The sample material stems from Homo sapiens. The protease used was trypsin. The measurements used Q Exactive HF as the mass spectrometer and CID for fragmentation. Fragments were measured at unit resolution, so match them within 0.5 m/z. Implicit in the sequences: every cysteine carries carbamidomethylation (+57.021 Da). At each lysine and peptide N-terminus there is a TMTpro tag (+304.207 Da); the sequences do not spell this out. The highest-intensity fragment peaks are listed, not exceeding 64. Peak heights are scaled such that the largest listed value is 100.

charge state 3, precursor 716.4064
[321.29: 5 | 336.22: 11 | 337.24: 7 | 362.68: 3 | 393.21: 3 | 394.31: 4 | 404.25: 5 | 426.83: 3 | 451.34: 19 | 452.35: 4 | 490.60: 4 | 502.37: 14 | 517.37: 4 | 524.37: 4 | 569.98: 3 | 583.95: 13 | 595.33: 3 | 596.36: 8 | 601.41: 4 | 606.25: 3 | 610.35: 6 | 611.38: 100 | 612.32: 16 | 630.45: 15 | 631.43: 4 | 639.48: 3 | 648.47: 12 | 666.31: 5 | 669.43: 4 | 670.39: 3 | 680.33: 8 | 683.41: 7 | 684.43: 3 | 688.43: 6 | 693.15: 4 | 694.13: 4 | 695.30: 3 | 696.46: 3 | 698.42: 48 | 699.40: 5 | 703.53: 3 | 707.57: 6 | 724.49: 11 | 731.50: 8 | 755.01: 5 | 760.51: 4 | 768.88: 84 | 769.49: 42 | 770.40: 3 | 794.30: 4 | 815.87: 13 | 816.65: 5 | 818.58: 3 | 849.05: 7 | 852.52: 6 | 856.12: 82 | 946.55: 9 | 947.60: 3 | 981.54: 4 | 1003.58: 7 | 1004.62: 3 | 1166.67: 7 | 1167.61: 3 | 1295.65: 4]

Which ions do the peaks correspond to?
451.34: y1 | 611.38: y2 | 724.49: y3 | 362.68: y3^2 | 852.52: y4 | 981.54: y5 | 601.41: y7^2 | 815.87: y11^2 | 404.25: b1 | 517.37: b2 | 630.45: b3 | 731.50: b4 | 818.58: b5 | 946.55: b6 | 1003.58: b7 | 502.37: b7^2 | 1166.67: b8 | 583.95: b8^2 | 1295.65: b9 | 648.47: b9^2 | 768.88: b11^2 | 849.05: b12^2 | 452.35: y1 iso1 | 612.32: y2 iso1 | 631.43: b3 iso1 | 947.60: b6 iso1 | 1004.62: b7 iso1 | 1167.61: b8 iso1

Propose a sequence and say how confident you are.
VLITSQGYEQICK
ID confidence: 99%